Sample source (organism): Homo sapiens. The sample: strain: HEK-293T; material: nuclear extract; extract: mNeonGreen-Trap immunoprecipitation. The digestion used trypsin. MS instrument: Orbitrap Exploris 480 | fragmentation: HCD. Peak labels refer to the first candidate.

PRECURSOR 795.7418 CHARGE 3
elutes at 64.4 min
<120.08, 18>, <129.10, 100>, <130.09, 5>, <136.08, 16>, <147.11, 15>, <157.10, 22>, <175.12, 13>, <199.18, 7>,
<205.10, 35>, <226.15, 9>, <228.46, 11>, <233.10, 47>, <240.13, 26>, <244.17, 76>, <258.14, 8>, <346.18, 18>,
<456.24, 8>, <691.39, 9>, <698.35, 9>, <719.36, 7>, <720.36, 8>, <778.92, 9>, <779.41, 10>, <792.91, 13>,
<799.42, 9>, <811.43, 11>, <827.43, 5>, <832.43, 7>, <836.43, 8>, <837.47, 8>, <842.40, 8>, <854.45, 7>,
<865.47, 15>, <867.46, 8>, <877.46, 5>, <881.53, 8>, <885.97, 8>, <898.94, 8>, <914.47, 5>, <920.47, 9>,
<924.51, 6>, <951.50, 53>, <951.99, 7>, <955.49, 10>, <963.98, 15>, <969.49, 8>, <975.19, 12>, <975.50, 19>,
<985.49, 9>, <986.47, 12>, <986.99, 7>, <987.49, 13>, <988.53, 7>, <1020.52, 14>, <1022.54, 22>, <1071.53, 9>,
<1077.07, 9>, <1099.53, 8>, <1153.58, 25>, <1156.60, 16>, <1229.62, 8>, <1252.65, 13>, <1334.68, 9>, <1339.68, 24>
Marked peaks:
129.10	y1-H2O
244.17	y2
233.10	b2
205.10	a2
346.18	b3
120.08	immonium F
1156.60	b10
963.98	y18++
147.11	y1
1020.52	y19++
985.49	y10
920.47	y17++
1077.07	y20++
1071.53	b20++
226.15	y2-H2O
799.42	y8
842.40	b16-NH3++
456.24	y4
1229.62	y12
720.36	y14-H2O++
914.47	y9
130.09	y1-NH3
Best match: TMIISPERLDPFADGGKTPDPK (0.99)
Mods: none | Elemental formula: C105H169N27O34S | Calculated monoisotopic mass: 2384.2046 Da | Mass error: -0.4 ppm | Protein match: Splicing factor 3B subunit 1 (SF3B1, O75533) | Protein positions: 125-146 | Measured neutral mass: 2384.204 Da | Order not fixed by the main ion series: T1-M2, P6-D10, P11-F12, G15-T18, P19-D20
Likely co-fragmented peptide: KEPAWRPSGIPEKDLHSVMAPYFLQQR, 4+, precursor 795.92. Ions: y1 175.12, b2 258.14, y5 691.39, y6 854.45, b7 865.47, y7 951.50, y8 1022.54, y9 1153.58, y10 1252.65, y11 1339.68